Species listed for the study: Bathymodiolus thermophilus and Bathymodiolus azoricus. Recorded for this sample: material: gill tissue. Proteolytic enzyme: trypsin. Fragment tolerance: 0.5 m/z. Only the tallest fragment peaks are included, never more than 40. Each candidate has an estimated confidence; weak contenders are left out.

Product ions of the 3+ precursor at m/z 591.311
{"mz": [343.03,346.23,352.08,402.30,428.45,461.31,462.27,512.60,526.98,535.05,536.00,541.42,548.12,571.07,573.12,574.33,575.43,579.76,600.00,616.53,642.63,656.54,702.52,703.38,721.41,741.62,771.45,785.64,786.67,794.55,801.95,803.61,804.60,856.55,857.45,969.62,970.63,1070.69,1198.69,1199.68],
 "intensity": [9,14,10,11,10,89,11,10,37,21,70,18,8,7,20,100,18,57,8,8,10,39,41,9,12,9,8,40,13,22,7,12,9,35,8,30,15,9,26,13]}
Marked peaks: [(346.23, "y3"), (461.31, "y4"), (574.33, "y5"), (702.52, "y6"), (803.61, "y7"), (402.30, "y7²⁺"), (573.12, "y10²⁺"), (616.53, "y11²⁺"), (794.55, "y15²⁺"), (541.42, "b6"), (741.62, "b8"), (856.55, "b9"), (969.62, "b10"), (1070.69, "b11"), (536.00, "b11²⁺"), (1198.69, "b12"), (600.00, "b12²⁺"), (656.54, "b13²⁺"), (721.41, "y13-H2O²⁺"), (785.64, "y15-H2O²⁺"), (526.98, "b11-H2O²⁺"), (462.27, "y4 isotope"), (575.43, "y5 isotope"), (703.38, "y6 isotope"), (857.45, "b9 isotope"), (970.63, "b10 isotope"), (1199.68, "b12 isotope")]
Candidate: LAGADLSLDLTQIDNGR [0.99]
Formula: C74H126N22O28
Theoretical neutral mass: 1770.9112 Da
Cleavages seen: 10 of 16
Neutral mass: 1770.911 Da